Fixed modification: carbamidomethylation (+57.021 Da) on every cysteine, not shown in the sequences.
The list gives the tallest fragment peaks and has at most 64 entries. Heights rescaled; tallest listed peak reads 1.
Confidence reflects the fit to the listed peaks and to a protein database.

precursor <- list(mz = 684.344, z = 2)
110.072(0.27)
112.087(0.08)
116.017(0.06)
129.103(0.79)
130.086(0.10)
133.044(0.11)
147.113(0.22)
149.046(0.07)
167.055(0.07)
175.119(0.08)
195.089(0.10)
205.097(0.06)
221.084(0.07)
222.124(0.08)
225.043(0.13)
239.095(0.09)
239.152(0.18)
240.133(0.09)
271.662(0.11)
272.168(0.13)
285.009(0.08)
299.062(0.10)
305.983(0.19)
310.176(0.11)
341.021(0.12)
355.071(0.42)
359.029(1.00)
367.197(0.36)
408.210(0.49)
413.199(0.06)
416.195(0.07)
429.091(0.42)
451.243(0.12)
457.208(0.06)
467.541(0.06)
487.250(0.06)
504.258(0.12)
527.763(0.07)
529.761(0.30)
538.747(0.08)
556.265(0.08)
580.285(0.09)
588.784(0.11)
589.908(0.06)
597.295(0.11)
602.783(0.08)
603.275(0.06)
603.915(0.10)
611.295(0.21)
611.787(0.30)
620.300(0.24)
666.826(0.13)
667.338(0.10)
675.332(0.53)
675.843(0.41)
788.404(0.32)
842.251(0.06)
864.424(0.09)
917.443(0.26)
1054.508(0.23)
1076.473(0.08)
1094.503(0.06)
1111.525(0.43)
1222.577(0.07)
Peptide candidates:
1) KQGHEIGNHGYK (prob. 0.99)
PTMs: none
Share of listed intensity explained: 55%
Bonds covered: 10 of 11
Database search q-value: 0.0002
Source protein: Polysaccharide deacetylase (CD630_13190, Q18BI3)
Location: 112-123
Organism: Clostridioides difficile
Order not shown by the fragments: G7-N8
Ions assigned: y1-H2O at 129.10; y6 at 675.33; y10 at 1111.53; prec-NH3(2+) at 675.84; y3 at 367.20; y7 at 788.40; y11-NH3(2+) at 611.79; b10(2+) at 529.76; Imm-H at 110.07; y8 at 917.44; y11(2+) at 620.30; y9 at 1054.51; y1 at 147.11; b11(2+) at 611.30; b2-H2O at 239.15; b4 at 451.24; y4 at 504.26; y2 at 310.18; int GH at 195.09; y1-NH3 at 130.09; b8 at 864.42; b2-NH3 at 240.13; b5 at 580.29; b11-NH3(2+) at 602.78; y10(2+) at 556.27; y9(2+) at 527.76; y11-NH3 at 1222.58; y10-NH3 at 1094.50

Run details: Species of origin: Clostridioides difficile 630. Sample conditions: strain: 630; material: spores; extract: total spore proteins, urea 8 M. Protease used: trypsin. Instrument and fragmentation method: Q Exactive HF, HCD.